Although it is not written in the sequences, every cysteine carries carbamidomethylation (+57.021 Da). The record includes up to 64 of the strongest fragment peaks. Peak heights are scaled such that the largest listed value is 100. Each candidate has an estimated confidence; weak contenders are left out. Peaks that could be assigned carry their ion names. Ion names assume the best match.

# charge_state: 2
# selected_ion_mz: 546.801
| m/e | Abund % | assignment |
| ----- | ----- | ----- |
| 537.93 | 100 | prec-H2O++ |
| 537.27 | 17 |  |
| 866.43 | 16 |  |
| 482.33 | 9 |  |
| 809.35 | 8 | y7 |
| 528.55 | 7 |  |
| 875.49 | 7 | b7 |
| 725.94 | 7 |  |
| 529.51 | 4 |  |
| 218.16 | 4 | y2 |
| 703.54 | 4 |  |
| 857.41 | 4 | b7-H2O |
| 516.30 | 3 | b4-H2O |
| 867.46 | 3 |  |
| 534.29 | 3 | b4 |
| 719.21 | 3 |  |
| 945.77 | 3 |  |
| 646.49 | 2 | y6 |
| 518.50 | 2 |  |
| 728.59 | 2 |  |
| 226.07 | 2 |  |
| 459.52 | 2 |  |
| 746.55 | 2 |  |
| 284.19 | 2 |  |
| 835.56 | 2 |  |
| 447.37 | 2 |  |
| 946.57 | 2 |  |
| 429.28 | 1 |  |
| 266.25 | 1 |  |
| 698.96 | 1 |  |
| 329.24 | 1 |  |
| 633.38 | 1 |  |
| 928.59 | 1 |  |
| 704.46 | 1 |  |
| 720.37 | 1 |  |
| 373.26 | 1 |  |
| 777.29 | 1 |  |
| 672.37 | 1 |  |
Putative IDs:
1. (+26.02)-EKYSLVEAK: 0.75

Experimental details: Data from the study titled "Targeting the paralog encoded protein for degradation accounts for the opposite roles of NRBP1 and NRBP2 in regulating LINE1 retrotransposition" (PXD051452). The origin of the sample is Homo sapiens. Recorded for this sample: strain: MCF-7; material: cells; extract: immunoprecipitate, in-gel trypsin digest. Protease for the digest: trypsin. Fragment masses are of low resolution, good to about 0.5 m/z.